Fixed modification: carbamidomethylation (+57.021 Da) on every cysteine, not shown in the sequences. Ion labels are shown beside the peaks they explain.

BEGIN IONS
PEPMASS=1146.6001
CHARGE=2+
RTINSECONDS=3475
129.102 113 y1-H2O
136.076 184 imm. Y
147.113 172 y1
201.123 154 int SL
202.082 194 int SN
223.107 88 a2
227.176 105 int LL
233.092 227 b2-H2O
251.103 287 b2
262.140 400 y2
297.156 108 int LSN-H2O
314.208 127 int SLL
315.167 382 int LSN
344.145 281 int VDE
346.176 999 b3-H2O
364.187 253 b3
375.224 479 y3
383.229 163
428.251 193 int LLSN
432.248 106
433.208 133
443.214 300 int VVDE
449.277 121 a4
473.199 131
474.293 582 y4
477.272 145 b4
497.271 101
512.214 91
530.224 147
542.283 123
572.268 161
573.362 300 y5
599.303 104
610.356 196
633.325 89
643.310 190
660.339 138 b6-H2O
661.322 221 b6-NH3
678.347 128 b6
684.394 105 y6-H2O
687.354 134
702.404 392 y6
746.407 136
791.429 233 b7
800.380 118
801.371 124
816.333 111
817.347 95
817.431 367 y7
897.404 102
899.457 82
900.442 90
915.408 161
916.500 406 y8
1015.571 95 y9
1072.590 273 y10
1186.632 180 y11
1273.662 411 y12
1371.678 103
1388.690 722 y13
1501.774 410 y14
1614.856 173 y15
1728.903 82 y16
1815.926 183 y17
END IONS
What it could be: {"YSLLSNLIDSNGVVDEVVLDK": "secure, 99%"}
Error: -1.7 ppm
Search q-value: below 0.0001
Neutral mass: 2291.186 Da
Order not fixed by the main ion series: Y1-S2

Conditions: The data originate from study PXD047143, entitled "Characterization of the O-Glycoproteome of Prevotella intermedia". Source species: Prevotella intermedia ATCC 25611 = DSM 20706. The sample: strain: ATCC 25611. The digestion used trypsin. The measurements were made on Orbitrap Fusion Lumos.